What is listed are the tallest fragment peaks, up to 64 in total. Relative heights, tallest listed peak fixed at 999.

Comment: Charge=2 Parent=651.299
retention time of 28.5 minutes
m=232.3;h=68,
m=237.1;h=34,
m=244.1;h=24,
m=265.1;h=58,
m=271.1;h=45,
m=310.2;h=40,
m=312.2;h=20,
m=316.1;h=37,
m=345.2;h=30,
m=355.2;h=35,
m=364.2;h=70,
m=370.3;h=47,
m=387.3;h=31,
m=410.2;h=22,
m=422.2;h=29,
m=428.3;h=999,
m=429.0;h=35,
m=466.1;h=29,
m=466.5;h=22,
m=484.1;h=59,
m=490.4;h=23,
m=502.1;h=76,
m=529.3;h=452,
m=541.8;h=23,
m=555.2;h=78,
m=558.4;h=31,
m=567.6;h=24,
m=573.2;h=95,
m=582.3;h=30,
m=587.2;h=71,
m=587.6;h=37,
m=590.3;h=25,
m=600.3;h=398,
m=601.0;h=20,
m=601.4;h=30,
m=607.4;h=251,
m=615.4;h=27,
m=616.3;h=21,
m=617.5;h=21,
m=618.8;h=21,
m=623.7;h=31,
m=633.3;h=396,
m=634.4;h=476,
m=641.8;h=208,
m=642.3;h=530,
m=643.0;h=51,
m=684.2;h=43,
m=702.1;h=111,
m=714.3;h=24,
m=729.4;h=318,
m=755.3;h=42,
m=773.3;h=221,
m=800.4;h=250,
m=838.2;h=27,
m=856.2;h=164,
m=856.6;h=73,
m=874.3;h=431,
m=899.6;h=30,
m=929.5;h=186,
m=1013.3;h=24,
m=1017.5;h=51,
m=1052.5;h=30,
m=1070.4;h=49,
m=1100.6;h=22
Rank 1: GEGEEAEATPVGR - 99%
Theoretical neutral mass: 1300.5895 Da
Matched intensity: 65%
Cleavages seen: 8 of 12
From protein: Telomeric repeat-binding factor 2-interacting protein 1 (AB1Y20_004178, A0AB34J9H6)
Residues: 232-244
Organism: Prymnesium parvum
Residues whose order the peaks leave open: G1-G3, P10-V11, G12-R13
Peak identities: 232.3 = y2, 244.1 = b3, 345.2 = a4, 355.2 = b4-H2O, 428.3 = y4, 484.1 = b5-H2O, 502.1 = b5, 529.3 = y5, 555.2 = b6-H2O, 573.2 = b6, 582.3 = y6-H2O, 600.3 = y6, 642.3 = precursor-H2O 2+, 684.2 = b7-H2O, 702.1 = b7, 729.4 = y7, 755.3 = b8-H2O, 773.3 = b8, 800.4 = y8, 856.2 = b9-H2O, 874.3 = b9, 929.5 = y9, 1052.5 = b11-H2O, 1070.4 = b11

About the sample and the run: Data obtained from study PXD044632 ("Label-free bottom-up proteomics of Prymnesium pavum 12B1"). This one is from Prymnesium parvum. Experimental condition: strain: 12B1; material: lyophilized cell pellet; extract: tryptic peptides (urea/SDS lysate). The peptides result from digestion with trypsin. Tandem mass spectra were obtained on Orbitrap Fusion by means of CID fragmentation. MS2 resolution: low (0.5 m/z tolerance).